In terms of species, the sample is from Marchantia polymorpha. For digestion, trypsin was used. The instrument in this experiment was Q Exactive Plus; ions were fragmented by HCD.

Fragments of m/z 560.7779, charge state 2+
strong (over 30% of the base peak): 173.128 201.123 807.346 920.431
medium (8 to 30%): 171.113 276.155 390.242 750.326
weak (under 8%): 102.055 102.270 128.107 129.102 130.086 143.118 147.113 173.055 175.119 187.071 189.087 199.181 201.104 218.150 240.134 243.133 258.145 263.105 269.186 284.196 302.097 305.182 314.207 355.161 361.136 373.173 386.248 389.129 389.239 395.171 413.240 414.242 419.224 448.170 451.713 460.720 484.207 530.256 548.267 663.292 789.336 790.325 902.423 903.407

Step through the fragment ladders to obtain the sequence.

The precursor's neutral mass is 1119.541 Da, given m/z 560.7779 and charge 2+.

Here is the y series, read from the C-terminus and starting from water plus a proton (19.018):
y1 147.113: +128.095 = K
y2 218.150: +71.037 = A
y3 305.182: +87.032 = S
y4 419.224: +114.042 = N
y5 548.267: +129.043 = E
y6 663.292: +115.025 = D
y7 750.326: +87.034 = S
y8 807.346: +57.020 = G
y9 920.431: +113.085 = L/I
From the final y ion to the full peptide (MH+): 200.12 = a gap, perhaps L/I + S, or T + V

b fragments, read from the N-terminus, starting with one proton (1.007):
b2 201.123: +200.116 = a gap, perhaps L/I + S, or T + V
b3 314.207: +113.084 = L/I
b(n) 903.407: +589.200 = residues left unassigned
Taking water and the last b ion from MH+ leaves 199.13 = a gap, perhaps A + K

What the steps support is (200.116 Da)LGSDENSAK; they leave the rest open. Each L may be isoleucine.

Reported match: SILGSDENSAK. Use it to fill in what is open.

SI accounts for the 200.116 gap (calc. 200.116).
Calculated mass 1119.541 Da; observed 1119.541 Da.

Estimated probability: 99%
Assignments: 102.055 = immonium E | 129.102 = y1-H2O | 130.086 = y1-NH3 | 143.118 = int. LG-CO | 147.113 = y1 | 171.113 = int. LG | 173.128 = a2 | 201.123 = b2 | 218.150 = y2 | 240.134 = int. LGS-H2O | 258.145 = int. LGS | 284.196 = int. ILG | 305.182 = y3 | 314.207 = b3 | 373.173 = int. LGSD | 389.129 = int. GSDE | 395.171 = y8-H2O++ | 419.224 = y4 | 451.713 = y9-H2O++ | 460.720 = y9++ | 530.256 = y5-H2O | 548.267 = y5 | 663.292 = y6 | 750.326 = y7 | 789.336 = y8-H2O | 790.325 = y8-NH3 | 807.346 = y8 | 902.423 = y9-H2O | 903.407 = b9 | 920.431 = y9